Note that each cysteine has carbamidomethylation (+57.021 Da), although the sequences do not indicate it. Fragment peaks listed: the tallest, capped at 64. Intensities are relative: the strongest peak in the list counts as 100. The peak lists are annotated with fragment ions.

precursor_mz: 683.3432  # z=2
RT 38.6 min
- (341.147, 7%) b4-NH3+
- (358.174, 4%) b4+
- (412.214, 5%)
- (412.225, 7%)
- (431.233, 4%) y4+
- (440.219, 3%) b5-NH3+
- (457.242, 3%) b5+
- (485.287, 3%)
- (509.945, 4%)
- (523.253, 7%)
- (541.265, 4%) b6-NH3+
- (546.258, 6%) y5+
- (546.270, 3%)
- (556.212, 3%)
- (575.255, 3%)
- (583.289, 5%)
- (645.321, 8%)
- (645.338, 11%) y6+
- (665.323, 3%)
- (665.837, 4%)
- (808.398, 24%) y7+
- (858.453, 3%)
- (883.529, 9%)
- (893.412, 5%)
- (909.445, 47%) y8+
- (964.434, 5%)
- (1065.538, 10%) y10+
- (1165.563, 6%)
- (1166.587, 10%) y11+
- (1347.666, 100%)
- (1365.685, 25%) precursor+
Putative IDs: {"QATGVTYVDAQGR": "almost certain, 99%"}
Chemical formula: C57H92N18O21 | Calculated mass: 1364.6684 Da | Precursor error: +2.5 ppm | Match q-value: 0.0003 | Stretches of unproven order: Q1-A2, A10-R13

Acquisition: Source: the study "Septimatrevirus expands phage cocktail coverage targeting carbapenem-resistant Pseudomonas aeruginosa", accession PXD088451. enzyme=trypsin. The instrument was timsTOF HT.